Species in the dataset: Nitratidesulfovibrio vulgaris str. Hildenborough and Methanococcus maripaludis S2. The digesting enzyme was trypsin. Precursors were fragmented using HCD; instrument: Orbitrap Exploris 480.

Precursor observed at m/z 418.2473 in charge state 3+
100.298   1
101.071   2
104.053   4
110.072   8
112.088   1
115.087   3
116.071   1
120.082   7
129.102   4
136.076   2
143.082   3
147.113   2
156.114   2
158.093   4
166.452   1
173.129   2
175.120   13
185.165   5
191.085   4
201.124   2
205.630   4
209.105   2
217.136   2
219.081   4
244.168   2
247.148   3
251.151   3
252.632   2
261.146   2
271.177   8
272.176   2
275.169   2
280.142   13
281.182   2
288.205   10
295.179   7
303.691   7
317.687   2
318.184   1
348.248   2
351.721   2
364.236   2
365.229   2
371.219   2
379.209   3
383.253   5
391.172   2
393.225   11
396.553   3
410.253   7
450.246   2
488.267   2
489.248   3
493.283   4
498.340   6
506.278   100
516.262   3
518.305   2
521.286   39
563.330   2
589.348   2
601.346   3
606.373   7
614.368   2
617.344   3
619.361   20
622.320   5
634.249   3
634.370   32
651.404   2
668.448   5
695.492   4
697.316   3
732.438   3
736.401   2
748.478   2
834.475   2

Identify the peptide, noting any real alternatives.
AAHLQLLSMLR [0.99]

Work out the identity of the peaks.
175.120,y1
288.205,y2
506.278,y4
619.361,y5
143.082,b2
280.142,b3
393.225,b4
521.286,b5
261.146,b5(2+)
634.370,b6
317.687,b6(2+)
158.093,y1-NH3
271.177,y2-NH3
488.267,y4-H2O
489.248,y4-NH3
601.346,y5-H2O
252.632,b5-NH3(2+)
617.344,b6-NH3
365.229,b7-H2O(2+)
115.087,a2
606.373,a6
173.129,LS-CO internal
191.085,SM-CO internal
201.124,LS internal
209.105,AH internal
219.081,SM internal
251.151,HL internal
379.209,HLQ internal
450.246,AHLQ internal
101.071,Q immonium
104.053,M immonium
110.072,H immonium
112.088,R-NH3 immonium

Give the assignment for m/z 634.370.
Ion: b6. m/z: 634.370. Corresponds to the first 6 residues (AAHLQL), charge 1+.

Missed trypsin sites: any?
No.